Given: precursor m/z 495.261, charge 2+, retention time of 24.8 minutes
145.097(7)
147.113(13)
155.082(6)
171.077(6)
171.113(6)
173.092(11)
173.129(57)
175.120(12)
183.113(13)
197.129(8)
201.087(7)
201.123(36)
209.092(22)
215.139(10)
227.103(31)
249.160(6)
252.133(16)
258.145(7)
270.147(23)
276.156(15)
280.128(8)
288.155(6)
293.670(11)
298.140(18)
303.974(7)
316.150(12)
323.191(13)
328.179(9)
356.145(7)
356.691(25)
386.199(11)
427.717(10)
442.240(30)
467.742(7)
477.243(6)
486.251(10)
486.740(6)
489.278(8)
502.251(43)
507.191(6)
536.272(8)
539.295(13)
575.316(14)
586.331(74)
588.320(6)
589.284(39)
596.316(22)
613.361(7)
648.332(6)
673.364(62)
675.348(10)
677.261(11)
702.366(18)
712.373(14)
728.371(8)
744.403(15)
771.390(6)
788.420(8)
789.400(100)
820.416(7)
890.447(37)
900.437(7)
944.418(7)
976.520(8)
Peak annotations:
- 147.11: y(1) +K
- 276.16: y(2) +E
- 502.25: y(4) +PE
- 589.28: y(5) +S
- 702.37: y(6) +L
- 789.40: y(7) +S
- 890.45: y(8) +T
- 201.12: b(2) +VT
- 288.16: b(3) +S
- 258.15: y(2)-H2O
- 771.39: y(7)-H2O
- 386.20: y(7)-H2O++
- 183.11: b(2)-H2O
- 270.15: b(3)-H2O
- 173.13: a(2)
- 486.25: parent-H2O++
- 209.09: int PE-H2O
- 227.10: int PE
- 356.15: int PEE
Proposed sequence: VTSLSPEEK
Posterior probability: 99%
Formula: C42H72N10O17
Calculated mass: 988.5077 Da
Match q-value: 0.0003
Precursor neutral mass: 988.507 Da
Order taken from the database: P6-E7

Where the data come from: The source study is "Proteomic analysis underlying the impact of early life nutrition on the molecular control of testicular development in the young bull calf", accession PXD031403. The sample originates from Bos taurus. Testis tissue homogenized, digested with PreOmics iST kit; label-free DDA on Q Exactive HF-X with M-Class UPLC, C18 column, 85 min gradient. The sample: material: testes parenchyma. The peptides come from proteins digested with trypsin. Fragmentation used: HCD.